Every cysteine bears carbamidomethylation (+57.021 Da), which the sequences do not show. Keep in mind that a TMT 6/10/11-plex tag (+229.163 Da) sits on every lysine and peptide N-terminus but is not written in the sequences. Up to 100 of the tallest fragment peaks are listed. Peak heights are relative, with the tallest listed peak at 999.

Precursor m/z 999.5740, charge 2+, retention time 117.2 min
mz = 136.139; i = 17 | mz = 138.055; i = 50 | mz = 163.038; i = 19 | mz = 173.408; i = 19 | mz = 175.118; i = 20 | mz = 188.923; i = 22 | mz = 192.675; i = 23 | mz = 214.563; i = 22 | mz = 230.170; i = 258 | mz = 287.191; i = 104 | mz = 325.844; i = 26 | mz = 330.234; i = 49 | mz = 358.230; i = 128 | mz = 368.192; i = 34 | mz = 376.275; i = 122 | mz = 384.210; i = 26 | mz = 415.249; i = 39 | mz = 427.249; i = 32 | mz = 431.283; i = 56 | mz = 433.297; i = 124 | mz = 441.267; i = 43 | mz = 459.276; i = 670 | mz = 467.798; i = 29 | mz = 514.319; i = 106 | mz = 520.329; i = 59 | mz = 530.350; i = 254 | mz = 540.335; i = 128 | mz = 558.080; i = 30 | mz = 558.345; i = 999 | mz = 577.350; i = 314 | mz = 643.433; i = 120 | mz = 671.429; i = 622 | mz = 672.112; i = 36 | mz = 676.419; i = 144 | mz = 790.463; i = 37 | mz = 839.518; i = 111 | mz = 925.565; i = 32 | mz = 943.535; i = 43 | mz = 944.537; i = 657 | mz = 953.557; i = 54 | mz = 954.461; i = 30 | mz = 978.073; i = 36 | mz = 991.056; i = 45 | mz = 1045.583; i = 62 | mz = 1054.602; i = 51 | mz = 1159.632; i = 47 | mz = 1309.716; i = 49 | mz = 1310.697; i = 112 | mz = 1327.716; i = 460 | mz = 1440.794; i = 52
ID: GATVLPANTPGNVGSGK [0.99]
Modified residues: only the fixed ones
Chemical formula: C81[13C]8H150N22[15N]2O27
Monoisotopic mass: 1997.1311 Da
Cleavages seen: 14 of 16
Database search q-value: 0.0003
Taxon: Homo sapiens
Neutral mass: 1997.133 Da
Order not shown by the fragments: P6-A7, P10-G11
Fragment assignments: {"376.275": "y1", "433.297": "y2", "520.329": "y3", "577.350": "y4", "676.419": "y5", "790.463": "y6", "944.537": "y8", "1045.583": "y9", "1159.632": "y10", "1327.716": "y12", "1440.794": "y13", "287.191": "b1", "358.230": "b2", "459.276": "b3", "558.345": "b4", "671.429": "b5", "839.518": "b7", "953.557": "b8", "1054.602": "b9", "1309.716": "y12-18", "1310.697": "y12-17", "441.267": "b3-18", "540.335": "b4-18", "330.234": "a2", "431.283": "a3", "530.350": "a4", "643.433": "a5", "925.565": "a8", "991.056": "parent-17(2+)", "368.192": "internal PGNV", "230.170": "intact tag"}

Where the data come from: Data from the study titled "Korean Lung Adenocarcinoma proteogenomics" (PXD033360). This one is from Homo sapiens. Experimental condition: material: lung tissue; clinical group: never-smoker lung adenocarcinoma without EGFR or ALK alteration; extract: tryptic peptides, high-pH reversed-phase fraction, global proteome; fraction: 5. enzyme=trypsin. The spectra come from Q Exactive, and fragmentation was by HCD.